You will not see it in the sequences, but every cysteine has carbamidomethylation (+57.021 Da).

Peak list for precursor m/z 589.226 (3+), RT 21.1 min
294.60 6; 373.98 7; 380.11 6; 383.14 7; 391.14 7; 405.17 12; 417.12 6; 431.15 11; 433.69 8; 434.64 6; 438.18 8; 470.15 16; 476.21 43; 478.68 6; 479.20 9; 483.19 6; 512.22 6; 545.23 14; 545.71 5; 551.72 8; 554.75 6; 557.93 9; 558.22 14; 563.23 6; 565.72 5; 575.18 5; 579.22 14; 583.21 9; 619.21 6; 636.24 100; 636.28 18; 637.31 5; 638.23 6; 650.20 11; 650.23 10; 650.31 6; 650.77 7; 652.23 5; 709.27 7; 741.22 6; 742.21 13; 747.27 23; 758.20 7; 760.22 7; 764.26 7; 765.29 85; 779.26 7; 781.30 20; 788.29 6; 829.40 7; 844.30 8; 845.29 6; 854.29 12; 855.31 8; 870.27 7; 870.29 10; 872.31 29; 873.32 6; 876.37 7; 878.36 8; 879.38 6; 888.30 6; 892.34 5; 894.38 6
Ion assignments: no assignments
Call: not identified
Precursor neutral mass: 1764.656 Da

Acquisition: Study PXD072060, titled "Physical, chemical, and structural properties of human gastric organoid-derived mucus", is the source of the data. Organisms in this study: Homo sapiens and Sus scrofa domesticus. The proteins were cleaved with trypsin. Run on Bruker Daltonics timsTOF series.